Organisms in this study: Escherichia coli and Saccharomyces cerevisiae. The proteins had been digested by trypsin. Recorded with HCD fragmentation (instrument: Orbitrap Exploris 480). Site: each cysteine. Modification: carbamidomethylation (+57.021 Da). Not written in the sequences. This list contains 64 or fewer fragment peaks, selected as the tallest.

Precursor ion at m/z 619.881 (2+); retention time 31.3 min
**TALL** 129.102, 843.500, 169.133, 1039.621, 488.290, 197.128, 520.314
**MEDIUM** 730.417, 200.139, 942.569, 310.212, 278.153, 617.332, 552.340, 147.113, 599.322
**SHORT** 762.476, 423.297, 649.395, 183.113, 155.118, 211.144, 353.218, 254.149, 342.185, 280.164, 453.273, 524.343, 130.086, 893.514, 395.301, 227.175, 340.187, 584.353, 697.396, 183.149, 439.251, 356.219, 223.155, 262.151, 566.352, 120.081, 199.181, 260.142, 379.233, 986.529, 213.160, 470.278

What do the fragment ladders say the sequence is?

Precursor m/z = 619.881, charge = 2+, neutral mass = 1237.747 Da.

Starting from water plus a proton (19.018), the y series reads from the C-terminus:
y1 147.113: +128.095 = K
y2 278.153: +131.040 = M
y4 488.290: +210.137 = a mass that would fit L/I + P
y5 617.332: +129.042 = E
y6 730.417: +113.085 = L/I
y7 843.500: +113.083 = L/I
y8 942.569: +99.069 = V
y9 1039.621: +97.052 = P
Interval from the last y ion to the full peptide (MH+): 199.13 = a mass that would fit A + K

Together the steps give <gap 199.13>PVLLE<gap 210.137>MK, with each open stretch written as its mass. Leu and Ile weigh the same, so both are written L.

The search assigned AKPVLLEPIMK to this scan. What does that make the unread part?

199.13 = AK (calculated 199.132)
210.137 = PI (calculated 210.137)
Its calculated mass is 1237.747 Da, and the precursor gives 1237.747.

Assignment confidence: firm, 99%
Assigned peaks: 129.102 = y1-H2O; 130.086 = y1-NH3; 147.113 = y1; 169.133 = int. PV-CO; 183.113 = b2-NH3; 183.149 = int. PI-CO; 197.128 = int. PV; 199.181 = int. LL-CO; 200.139 = b2; 211.144 = int. PI; 213.160 = int. VL; 227.175 = int. LL; 260.142 = y2-H2O; 278.153 = y2; 280.164 = b3-NH3; 310.212 = int. PVL; 340.187 = int. LEP; 342.185 = int. PIM; 356.219 = int. LLE; 379.233 = b4-NH3; 423.297 = int. PVLL; 453.273 = int. LLEP; 470.278 = y4-H2O; 488.290 = y4; 520.314 = y9²⁺; 552.340 = int. PVLLE; 599.322 = y5-H2O; 617.332 = y5; 649.395 = int. PVLLEP; 730.417 = y6; 843.500 = y7; 942.569 = y8; 1039.621 = y9